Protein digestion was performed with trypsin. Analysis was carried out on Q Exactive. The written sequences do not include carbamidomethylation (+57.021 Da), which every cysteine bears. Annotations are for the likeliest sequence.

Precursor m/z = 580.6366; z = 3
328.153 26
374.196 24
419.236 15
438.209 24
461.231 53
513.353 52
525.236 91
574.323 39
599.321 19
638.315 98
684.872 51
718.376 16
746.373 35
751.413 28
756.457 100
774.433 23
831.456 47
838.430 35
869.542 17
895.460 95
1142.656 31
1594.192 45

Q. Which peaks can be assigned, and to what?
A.
| m/z | ion |
|---|---|
| 638.315 | y6 |
| 895.460 | y9 |
| 525.236 | y5 |
| 831.456 | y9-CH4SO |
| 574.323 | y6-CH4SO |
| 746.373 | b7 |
| 838.430 | y8 |
| 751.413 | y7 |
| 328.153 | internal-PTE |
| 438.209 | y4 |
| 599.321 | b6-H2O |
| 718.376 | a7 |
| 419.236 | b4 |

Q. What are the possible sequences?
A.
* FALSPTEVGSLISM(ox)GSK	99%

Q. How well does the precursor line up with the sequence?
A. Taking 580.6343 as the calculated m/z, the error equals +3.9 ppm.

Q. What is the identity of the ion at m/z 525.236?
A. The ion at m/z 525.236 is y5, corresponding to the last 5 residues (SMGSK), charge 1+.